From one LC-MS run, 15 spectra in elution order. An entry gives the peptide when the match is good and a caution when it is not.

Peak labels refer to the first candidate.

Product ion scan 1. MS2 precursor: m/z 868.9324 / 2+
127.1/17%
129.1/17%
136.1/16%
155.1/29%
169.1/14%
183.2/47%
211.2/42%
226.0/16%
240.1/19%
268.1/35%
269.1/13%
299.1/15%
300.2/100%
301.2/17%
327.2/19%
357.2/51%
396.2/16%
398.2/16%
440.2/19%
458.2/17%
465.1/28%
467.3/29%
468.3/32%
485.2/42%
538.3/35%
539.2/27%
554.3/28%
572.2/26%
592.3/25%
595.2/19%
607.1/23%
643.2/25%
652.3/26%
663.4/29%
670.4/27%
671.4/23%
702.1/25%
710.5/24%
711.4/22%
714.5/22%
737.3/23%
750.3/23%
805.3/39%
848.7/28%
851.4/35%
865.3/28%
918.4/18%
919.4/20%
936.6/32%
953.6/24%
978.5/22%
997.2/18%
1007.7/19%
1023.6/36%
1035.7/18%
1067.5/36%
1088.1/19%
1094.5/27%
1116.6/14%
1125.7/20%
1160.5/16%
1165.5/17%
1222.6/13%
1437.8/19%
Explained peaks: a4 (299.1); y3 (300.2); b4 (327.2); y4 (357.2); y5-H2O (440.2); y5 (458.2); b6-H2O (467.3); b6 (485.2); b7-H2O (538.3); y7-H2O (554.3); y7 (572.2); b8-H2O (595.2); y8 (643.2); b9-H2O (652.3); b9 (670.4); y9 (714.5); b14 (1023.6); y14 (1067.5); b15 (1094.5); b16 (1165.5); b17 (1222.6); b20 (1437.8)
Peptide: ASPAGTAGGPGAGAAAGGTGPLA
Chance of being right: 0.90
Runners-up: -
PTMs: none
Theoretical neutral mass: 1735.8489 Da
Precursor mass error: +0.8 ppm
Organism: Homo sapiens

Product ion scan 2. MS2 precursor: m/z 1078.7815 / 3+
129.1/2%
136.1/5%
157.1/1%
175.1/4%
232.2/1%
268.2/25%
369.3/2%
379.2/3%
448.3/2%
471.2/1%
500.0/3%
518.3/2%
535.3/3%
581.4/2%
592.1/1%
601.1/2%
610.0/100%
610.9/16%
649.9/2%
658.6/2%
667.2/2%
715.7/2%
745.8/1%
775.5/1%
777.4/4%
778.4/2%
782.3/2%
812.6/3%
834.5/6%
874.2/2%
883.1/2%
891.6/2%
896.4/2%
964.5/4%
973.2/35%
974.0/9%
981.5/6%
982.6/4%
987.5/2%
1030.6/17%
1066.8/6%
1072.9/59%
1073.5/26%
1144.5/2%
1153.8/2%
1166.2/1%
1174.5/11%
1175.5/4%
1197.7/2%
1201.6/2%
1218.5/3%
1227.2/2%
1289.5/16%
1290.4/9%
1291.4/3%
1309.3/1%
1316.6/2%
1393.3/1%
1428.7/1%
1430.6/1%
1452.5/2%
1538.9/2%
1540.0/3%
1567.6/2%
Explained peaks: immonium Y (136.1); y1 (175.1); y4^2 or b3-NH3 (268.2); y3 (379.2); b4 (448.3); y9^2 (500.0); y4 (535.3); y10^2 (581.4); y11^2 (610.0); y7-NH3 (777.4); y7-NH3 isotope (778.4); b8 (782.3); y15^2 (834.5); b10 (896.4); y17-H2O^2 (964.5); y17^2 (973.2); y9-NH3 (981.5); y9-NH3 isotope (982.6); y18^2 (1030.6); precursor-H2O^3 (1072.9); b12 (1174.5); b12 isotope (1175.5); y11-NH3 (1201.6); y22^2 (1227.2); b13 (1289.5); b13 isotope (1290.4); b15 (1567.6)
Peptide: RGAYGGGYGGYDDYN[Deamidated]GYNDGYGFGSDRFGR
Chance of being right: 0.90
Runners-up: -
PTMs: deamidation on N15
Theoretical neutral mass: 3233.3136 Da
Precursor mass error: +2.8 ppm
Organism: Homo sapiens

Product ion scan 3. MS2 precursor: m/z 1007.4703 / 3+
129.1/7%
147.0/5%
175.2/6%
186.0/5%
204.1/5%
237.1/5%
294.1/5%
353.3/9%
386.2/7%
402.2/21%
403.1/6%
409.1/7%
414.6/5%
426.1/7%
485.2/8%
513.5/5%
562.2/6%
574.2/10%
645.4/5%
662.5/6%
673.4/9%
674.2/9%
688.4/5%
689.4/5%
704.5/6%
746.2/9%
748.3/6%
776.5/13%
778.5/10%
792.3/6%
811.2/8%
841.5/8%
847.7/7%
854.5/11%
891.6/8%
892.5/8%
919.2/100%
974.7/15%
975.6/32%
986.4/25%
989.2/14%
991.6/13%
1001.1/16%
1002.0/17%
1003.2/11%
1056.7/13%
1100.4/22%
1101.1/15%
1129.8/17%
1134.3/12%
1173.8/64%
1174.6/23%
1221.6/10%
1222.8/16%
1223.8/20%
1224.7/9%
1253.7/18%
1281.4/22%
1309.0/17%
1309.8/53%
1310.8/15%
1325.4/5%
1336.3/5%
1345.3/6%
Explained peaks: y1 (175.2); a2 (237.1); y3-NH3 (386.2); b3 (402.2); b5 (574.2); a6 (645.4); b6 (673.4); y5-H2O (688.4); y5-NH3 (689.4); b14^2 (748.3); y25^3 or y16^2 (919.2); precursor-H2O^3 (1001.1); b20^2 (1056.7); y20^2 or b21^2 (1100.4); y21^2 (1173.8); y22^2 (1223.8); y23^2 (1281.4); b24^2 (1309.0); y24^2 (1309.8)
Peptide: TYHGDVFSTSSESPSIISSESDFRQ[Deamidated]VR selected as M+1
Chance of being right: 0.90
Runners-up: -
PTMs: deamidation on Q25
Theoretical neutral mass: 3018.3843 Da
Organism: Homo sapiens

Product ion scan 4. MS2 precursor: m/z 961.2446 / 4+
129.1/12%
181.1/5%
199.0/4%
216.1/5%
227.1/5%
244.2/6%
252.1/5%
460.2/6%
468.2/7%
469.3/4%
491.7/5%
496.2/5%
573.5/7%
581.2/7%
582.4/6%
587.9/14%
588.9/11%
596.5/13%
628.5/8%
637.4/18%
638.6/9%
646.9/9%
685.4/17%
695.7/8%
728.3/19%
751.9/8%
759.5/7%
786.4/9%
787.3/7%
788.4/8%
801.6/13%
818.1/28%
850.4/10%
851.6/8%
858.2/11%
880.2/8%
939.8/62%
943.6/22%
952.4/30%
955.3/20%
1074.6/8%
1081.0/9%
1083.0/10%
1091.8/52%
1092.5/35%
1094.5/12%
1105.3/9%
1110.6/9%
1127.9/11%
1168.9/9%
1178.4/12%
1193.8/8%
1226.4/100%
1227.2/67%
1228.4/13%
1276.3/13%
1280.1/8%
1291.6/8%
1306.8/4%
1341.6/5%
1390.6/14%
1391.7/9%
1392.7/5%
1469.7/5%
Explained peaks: b2-NH3 (199.0); b2 (216.1); y2-H2O (244.2); y4 (460.2); y9^2 (491.7); y6 (685.4); b13^2 or y19^3 (695.7); y20^3 (728.3); y21^3 (751.9); y7 (786.4); y15^2 (801.6); y23^3 (818.1); y16^2 (858.2); b18^2 (943.6); b10-NH3 (1074.6); y20^2 (1091.8); y10 (1110.6); y23^2 (1226.4); b12 (1291.6); b13 (1390.6); b13 isotope (1391.7)
Peptide: TNM[Oxidation]SSVKTPETVVPTAPELQISTSTDQPVTPKPTSR selected as M+1
Chance of being right: 0.85
Runners-up: -
PTMs: oxidation on M3
Theoretical neutral mass: 3839.9463 Da
Organism: Homo sapiens

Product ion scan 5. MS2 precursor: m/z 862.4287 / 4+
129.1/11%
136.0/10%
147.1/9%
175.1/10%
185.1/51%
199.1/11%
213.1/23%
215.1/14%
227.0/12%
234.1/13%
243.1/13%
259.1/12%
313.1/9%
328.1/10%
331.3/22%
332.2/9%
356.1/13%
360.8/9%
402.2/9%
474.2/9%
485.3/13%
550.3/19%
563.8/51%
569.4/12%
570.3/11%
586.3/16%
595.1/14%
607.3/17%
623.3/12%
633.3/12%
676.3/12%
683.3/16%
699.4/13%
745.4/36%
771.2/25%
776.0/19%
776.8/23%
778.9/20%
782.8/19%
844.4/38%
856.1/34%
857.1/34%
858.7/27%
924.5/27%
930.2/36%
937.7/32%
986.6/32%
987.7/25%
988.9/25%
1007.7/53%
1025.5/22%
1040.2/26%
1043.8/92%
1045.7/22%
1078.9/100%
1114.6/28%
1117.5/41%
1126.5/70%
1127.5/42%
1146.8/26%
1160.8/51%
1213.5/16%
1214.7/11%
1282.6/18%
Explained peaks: y1-H2O (129.1); y1 (147.1); a2 (185.1); b2 (213.1); y2 (234.1); b3 (328.1); y10^2 (563.8); y5 (569.4); y11^2 (607.3); b21^3 (745.4); y7 (771.2); b18^2 (930.2); b19^2 (986.6); b20^2 (1043.8); y30^3 (1078.9); b21^2 (1117.5); y10 (1126.5); y10 isotope (1127.5); b22^2 (1160.8); y11 (1213.5); y11 isotope (1214.7); y24^2 (1282.6)
Peptide: LVDVSPDRGSPPSRVPQALNFSPEESDSTFSK selected as M+1
Chance of being right: 0.90
Runners-up: -
PTMs: none
Theoretical neutral mass: 3444.6797 Da
Organism: Homo sapiens

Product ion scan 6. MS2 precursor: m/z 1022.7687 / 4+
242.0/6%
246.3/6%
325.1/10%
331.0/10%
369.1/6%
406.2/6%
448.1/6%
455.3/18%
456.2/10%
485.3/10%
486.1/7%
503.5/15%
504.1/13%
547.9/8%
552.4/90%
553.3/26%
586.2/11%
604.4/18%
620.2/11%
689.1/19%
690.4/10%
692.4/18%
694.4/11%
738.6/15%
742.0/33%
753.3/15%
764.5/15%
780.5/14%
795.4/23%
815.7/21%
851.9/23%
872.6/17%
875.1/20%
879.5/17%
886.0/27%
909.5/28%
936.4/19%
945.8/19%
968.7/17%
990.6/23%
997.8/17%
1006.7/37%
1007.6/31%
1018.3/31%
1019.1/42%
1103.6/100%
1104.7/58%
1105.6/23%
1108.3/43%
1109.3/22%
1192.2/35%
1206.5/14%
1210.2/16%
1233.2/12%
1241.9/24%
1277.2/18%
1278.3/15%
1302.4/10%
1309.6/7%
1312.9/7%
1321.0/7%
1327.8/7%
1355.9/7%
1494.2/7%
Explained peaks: y9^2 (455.3); b4-H2O (485.3); y11^2 (552.4); b5 (604.4); b12^2 (692.4); b13^2 (742.0); y8-NH3 or b21^3 (795.4); b14^2 (815.7); b23^3 (851.9); y19-H2O^2 or b24-H2O^3 (879.5); y9 (909.5); y10 (1006.7); precursor-H2O^4 (1018.3); y11 (1103.6); y11 isotope (1104.7); b19^2 (1108.3); b21^2 (1192.2); b22^2 (1241.9); b23^2 (1277.2); b24^2 (1327.8)
Peptide: RQAFTPSSTM[Oxidation]MEVFLQEKSPAVATSTAAPPPPSSPLPSK selected as M+1
Chance of being right: 0.55
Runners-up: RQAFTPSSTMM[Oxidation]EVFLQEKSPAVATSTAAPPPPSSPLPSK selected as M+1 (prob. 0.35)
Too few site-determining ions to place the modification firmly.
Organism: Homo sapiens

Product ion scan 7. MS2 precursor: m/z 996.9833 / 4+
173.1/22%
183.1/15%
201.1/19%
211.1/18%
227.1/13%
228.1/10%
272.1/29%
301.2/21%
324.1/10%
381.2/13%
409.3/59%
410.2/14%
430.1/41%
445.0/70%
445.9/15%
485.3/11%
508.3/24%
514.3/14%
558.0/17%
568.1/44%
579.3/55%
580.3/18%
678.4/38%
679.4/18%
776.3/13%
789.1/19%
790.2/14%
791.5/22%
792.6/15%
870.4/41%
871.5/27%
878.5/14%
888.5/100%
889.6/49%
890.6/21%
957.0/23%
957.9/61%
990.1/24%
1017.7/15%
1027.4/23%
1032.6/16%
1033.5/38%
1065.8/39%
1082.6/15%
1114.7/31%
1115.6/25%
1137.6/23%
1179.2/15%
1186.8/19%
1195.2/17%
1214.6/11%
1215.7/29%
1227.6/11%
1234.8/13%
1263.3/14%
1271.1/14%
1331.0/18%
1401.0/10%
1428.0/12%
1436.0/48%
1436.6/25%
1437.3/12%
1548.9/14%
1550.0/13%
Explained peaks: a2 (173.1); b2-H2O (183.1); b2 (201.1); b3 (272.1); y3 (409.3); y3 isotope (410.2); y8^2 (445.0); y4 (508.3); b5 (514.3); y10^2 (558.0); y5 (579.3); y5 isotope (580.3); y6 (678.4); y6 isotope (679.4); y7 (791.5); y8 (888.5); y8 isotope (889.6); b26^3 (990.1); y9 (1017.7); b10 (1082.6); y10 (1114.7); y10 isotope (1115.6); b22^2 (1263.3); b25^2 (1436.0); b27^2 (1548.9)
Peptide: SLAIELLDKVNNPDHSTYHDFDDDDPEPLVAVPHR selected as M+1
Chance of being right: 0.90
Runners-up: -
PTMs: none
Theoretical neutral mass: 3982.8973 Da
Organism: Homo sapiens

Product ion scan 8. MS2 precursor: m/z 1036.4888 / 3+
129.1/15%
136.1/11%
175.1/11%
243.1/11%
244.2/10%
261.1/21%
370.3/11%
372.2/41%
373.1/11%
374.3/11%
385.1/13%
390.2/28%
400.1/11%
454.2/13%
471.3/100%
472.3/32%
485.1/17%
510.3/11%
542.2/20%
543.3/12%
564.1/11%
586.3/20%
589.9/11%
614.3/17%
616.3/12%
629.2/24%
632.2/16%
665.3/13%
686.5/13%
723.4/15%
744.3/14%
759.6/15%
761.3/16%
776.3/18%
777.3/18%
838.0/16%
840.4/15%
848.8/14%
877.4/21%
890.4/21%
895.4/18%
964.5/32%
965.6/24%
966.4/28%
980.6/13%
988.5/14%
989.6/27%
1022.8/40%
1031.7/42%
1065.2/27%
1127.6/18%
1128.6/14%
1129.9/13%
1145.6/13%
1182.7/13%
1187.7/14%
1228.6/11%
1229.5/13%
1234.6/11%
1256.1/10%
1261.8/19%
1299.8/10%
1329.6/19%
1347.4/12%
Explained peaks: y1-H2O (129.1); immonium Y (136.1); b2 (243.1); y2 (261.1); b3-H2O (372.2); b3-H2O isotope (373.1); y3 (374.3); b3 (390.2); y4-NH3 (454.2); y4 (471.3); y4 isotope (472.3); y5 (542.2); b5-H2O (614.3); y6 (629.2); b5 (632.2); y12^2 (665.3); b6 (761.3); y7 (776.3); y8 (877.4); b7 (890.4); y9 (964.5); y9 isotope (965.6); y10 (1127.6); y10 isotope (1128.6); y11 (1228.6); y12 (1329.6)
Peptide: EIM[Oxidation]LEEEPSITSGESQTTYSTFSAPLNK selected as M+2
Chance of being right: 0.99
Runners-up: -
PTMs: oxidation on M3
Theoretical neutral mass: 3104.4384 Da
Organism: Homo sapiens

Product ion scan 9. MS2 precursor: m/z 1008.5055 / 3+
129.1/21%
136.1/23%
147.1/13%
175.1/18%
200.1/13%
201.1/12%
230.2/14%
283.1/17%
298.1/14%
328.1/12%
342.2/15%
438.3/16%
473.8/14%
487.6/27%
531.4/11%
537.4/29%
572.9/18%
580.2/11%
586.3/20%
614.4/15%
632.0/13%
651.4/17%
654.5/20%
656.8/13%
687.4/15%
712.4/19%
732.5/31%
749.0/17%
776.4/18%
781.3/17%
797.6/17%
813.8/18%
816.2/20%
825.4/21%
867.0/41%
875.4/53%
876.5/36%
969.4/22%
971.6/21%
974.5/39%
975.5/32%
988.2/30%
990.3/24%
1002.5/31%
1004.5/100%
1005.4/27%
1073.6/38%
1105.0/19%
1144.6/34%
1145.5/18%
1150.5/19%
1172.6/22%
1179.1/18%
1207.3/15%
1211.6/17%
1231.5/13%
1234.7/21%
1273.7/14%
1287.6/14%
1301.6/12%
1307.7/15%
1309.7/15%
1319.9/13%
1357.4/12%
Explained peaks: y1-H2O (129.1); immonium Y (136.1); y1 (147.1); b3 (342.2); b8^2 (438.3); b10^2 (537.4); b11^2 (572.9); y11^2 (654.5); b13^2 (687.4); y13^2 or a7 (732.5); y15^2 (825.4); y16-H2O^2 or b25-H2O^3 (867.0); b8 (875.4); b8 isotope (876.5); b9 (974.5); precursor-H2O^3 (1002.5); b10 (1073.6); b11 (1144.6); b11 isotope (1145.5); y11 (1307.7)
Peptide: NRAPTGYDVVAQTADGVDADLWKDGLFK selected as M+1
Chance of being right: 0.90
Runners-up: -
PTMs: none
Theoretical neutral mass: 3021.4832 Da
Organism: Homo sapiens

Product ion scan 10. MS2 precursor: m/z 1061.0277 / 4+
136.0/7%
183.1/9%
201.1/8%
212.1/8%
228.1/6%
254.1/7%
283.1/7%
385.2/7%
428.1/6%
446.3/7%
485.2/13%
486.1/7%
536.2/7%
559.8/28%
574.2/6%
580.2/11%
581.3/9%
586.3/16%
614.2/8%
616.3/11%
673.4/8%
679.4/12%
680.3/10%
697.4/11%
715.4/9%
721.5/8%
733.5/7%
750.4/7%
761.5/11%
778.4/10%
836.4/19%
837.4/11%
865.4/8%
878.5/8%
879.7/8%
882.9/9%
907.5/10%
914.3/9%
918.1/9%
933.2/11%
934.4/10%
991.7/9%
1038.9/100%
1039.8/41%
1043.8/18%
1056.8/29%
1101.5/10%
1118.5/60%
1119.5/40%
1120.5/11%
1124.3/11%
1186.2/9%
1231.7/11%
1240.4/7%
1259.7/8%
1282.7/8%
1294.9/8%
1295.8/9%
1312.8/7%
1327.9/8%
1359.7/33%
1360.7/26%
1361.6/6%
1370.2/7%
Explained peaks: immonium Y (136.0); b2-H2O (183.1); b2 (201.1); y3^2 (212.1); b3-H2O (254.1); b5-H2O (428.1); b5 (446.3); y10^2 (559.8); y11^2 (616.3); b8-H2O (715.4); b8 (733.5); y7 (836.4); y7 isotope (837.4); y8 (907.5); y18^2 (991.7); y10 (1118.5); y11 (1231.7); b24-H2O^2 or y35-H2O^3 (1259.7); y36^3 (1294.9); b26-H2O^2 (1359.7)
Peptide: LSASSSISSADLFEEPRKQPAGNYSLSSVLPNAPDMAQFK selected as M+1
Chance of being right: 0.85
Runners-up: -
PTMs: none
Theoretical neutral mass: 4239.0794 Da
Organism: Homo sapiens

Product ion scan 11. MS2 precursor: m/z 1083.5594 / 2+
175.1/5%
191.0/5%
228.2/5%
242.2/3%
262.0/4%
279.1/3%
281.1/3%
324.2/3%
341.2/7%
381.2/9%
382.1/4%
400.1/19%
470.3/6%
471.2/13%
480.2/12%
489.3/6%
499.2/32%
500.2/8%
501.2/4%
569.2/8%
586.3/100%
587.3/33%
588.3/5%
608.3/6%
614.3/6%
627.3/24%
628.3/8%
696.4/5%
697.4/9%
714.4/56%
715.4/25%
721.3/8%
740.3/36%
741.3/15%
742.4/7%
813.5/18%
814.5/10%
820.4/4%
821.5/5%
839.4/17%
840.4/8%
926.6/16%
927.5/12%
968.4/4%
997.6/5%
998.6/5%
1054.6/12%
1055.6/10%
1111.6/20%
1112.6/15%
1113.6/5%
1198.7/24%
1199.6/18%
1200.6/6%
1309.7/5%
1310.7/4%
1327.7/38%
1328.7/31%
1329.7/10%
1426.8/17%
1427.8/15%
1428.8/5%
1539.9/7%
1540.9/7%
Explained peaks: no ion series assigned
Peptide: unidentified

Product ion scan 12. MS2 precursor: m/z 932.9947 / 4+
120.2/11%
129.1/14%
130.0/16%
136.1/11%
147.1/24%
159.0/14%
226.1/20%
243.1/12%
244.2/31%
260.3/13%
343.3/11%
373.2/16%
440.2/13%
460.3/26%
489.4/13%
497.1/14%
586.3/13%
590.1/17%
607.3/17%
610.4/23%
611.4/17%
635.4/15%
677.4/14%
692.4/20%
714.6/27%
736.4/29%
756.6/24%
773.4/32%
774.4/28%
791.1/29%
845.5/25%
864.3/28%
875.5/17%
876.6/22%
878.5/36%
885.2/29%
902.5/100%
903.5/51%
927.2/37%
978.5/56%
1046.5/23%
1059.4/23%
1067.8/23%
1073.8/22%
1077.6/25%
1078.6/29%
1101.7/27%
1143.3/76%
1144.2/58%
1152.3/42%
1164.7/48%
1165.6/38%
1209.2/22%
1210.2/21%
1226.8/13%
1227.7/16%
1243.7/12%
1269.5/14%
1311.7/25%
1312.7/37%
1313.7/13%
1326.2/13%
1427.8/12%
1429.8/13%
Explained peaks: immonium F (120.2); a1 or y1-H2O (129.1); y1-NH3 (130.0); immonium Y (136.1); y1 (147.1); y2-NH3 (243.1); y2 (260.3); y3 (373.2); y4 (460.3); y5 (607.3); b5 (610.4); b12^2 (714.6); y6 (736.4); b6 (773.4); y7 (864.3); b7 (902.5); b7 isotope (903.5); y8 (978.5); y9 (1077.6); b19^2 (1101.7); b20-H2O^2 (1143.3); b20^2 (1152.3); y10 (1164.7); y10 isotope (1165.6); b10 (1226.8); y11 (1311.7); a11 (1312.7); b23^2 (1326.2); b12 (1427.8)
Peptide: RQVLLYEPQVNSPKDFTEGTLFSVNQEFSLIK selected as M+2
Chance of being right: 0.90
Runners-up: RQVLLYEPQVN[Deamidated]SPKDFTEGTLFSVNQEFSLIK selected as M+1 (prob. 0.05)
Deamidation and a 13C precursor both add about 1 Da.
PTMs: none
Theoretical neutral mass: 3725.9305 Da
Organism: Homo sapiens

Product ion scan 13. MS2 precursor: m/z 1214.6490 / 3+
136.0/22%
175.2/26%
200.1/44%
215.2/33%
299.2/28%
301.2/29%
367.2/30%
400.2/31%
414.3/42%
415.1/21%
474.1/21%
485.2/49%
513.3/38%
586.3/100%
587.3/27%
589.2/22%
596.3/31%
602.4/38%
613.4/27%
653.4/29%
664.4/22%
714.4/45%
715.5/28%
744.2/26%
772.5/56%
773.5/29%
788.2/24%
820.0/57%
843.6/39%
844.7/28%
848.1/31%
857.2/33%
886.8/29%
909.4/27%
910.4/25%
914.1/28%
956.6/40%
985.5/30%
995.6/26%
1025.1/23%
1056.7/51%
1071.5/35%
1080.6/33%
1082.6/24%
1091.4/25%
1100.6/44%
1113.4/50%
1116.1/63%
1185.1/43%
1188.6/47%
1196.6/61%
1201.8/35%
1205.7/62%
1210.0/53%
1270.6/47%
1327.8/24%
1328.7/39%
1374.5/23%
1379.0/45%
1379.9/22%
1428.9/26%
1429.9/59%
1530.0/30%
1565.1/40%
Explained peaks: y2-H2O (200.1); b2 (215.2); b4 (414.3); b5 (513.3); y5 (602.4); b7-H2O (653.4); y6 (715.5); y7 (772.5); y7 isotope (773.5); y8 (843.6); y9 (956.6); y19^2 (1056.7); y20^2 (1113.4); y23^2 (1270.6); y12 (1328.7); y25^2 (1379.0); y29^2 (1565.1)
Peptide: LTAQVASLTSELTTLNATIQQQDQELAGLKQQAK selected as M+1
Chance of being right: 0.40
Runners-up: LTAQVASLTSELTTLNATIQ[Deamidated]QQDQELAGLKQQAK (prob. 0.15); LTAQVASLTSELTTLNATIQQQ[Deamidated]DQELAGLKQQAK (prob. 0.15); LTAQVASLTSELTTLNATIQQ[Deamidated]QDQELAGLKQQAK (prob. 0.10)

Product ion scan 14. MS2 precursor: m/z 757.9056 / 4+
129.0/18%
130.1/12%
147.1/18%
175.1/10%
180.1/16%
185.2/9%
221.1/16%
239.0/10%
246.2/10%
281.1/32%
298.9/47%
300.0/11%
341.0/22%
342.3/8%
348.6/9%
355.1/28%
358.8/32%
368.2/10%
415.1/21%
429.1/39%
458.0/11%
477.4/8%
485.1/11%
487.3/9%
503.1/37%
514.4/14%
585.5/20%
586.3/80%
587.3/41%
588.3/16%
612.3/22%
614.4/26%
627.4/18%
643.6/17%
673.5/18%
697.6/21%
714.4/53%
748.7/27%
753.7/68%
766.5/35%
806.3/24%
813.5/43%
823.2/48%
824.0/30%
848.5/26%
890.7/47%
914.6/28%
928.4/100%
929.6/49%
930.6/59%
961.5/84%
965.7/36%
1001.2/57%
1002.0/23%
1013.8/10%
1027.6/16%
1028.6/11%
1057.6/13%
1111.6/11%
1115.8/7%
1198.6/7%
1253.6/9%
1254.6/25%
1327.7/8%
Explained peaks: y1-H2O (129.0); y1 (147.1); y3^2 (180.1); y2 (246.2); y3-NH3 (342.3); b3 (368.2); y8^2 (458.0); y4 (487.3); y9^2 (514.4); y11^2 or y17^3 (585.5); b5 (612.3); b14^2 (766.5); y23^3 (806.3); b15^2 (823.2); b25^3 (890.7); y8 (914.6); y18^2 or b26^3 (928.4); b27^3 (961.5); b18^2 (965.7); b19^2 (1001.2); y9 (1027.6); y9 isotope (1028.6); b20^2 (1057.6)
Peptide: NRPEDYQGGRTGEAIVDAALSALRQLVK selected as M+1
Chance of being right: 0.99
Runners-up: -
PTMs: none
Theoretical neutral mass: 3026.5897 Da
Organism: Homo sapiens

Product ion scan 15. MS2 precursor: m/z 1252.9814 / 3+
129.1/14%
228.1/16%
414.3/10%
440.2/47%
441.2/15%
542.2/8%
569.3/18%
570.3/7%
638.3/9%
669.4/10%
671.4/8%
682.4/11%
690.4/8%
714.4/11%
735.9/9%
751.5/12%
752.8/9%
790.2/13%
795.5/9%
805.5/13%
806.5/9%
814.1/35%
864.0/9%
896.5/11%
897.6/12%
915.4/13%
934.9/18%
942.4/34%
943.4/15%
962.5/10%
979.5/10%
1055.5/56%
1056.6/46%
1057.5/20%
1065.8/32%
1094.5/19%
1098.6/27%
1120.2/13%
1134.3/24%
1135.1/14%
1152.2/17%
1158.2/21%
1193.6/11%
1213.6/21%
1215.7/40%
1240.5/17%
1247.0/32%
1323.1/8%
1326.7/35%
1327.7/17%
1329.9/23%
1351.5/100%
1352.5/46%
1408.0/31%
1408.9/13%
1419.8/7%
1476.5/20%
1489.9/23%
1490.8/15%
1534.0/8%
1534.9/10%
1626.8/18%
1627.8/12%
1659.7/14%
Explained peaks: b4 (414.3); y4 (440.2); y4 isotope (441.2); y5 (569.3); y5 isotope (570.3); y6 (682.4); b6 (690.4); b14^2 (790.2); y7 (795.5); y14^2 (814.1); y8 (896.5); y16^2 (934.9); b8 (942.4); b8 isotope (943.4); y9-H2O (979.5); b9 (1055.5); b9 isotope (1056.6); b18^2 (1065.8); y10 (1098.6); b19^2 (1134.3); y11 (1213.6); b20^2 (1215.7); precursor-H2O^3 (1247.0); y12 (1326.7); y12 isotope (1327.7); b22^2 (1329.9); y23^2 (1351.5); y24^2 (1408.0); y25^2 (1476.5); y13 (1489.9); y13 isotope (1490.8); y26^2 (1534.0); y14 (1626.8); y14 isotope (1627.8)
Peptide: IGDQEFDHLPALLEFYKIHYLDTTTLIEPAPR selected as M+1
Chance of being right: 0.99
Runners-up: -
PTMs: none
Theoretical neutral mass: 3754.9247 Da
Organism: Homo sapiens

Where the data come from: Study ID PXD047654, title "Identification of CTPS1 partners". Sample: Homo sapiens. The sample: strain: HEK293T; material: cells; extract: GFP-Trap immunoprecipitate, on-bead tryptic digest. Cleaved with trypsin. The peptide ions were fragmented by HCD; the mass spectrometer was Orbitrap Fusion. The fragment scans are low resolution (about ±0.5 m/z).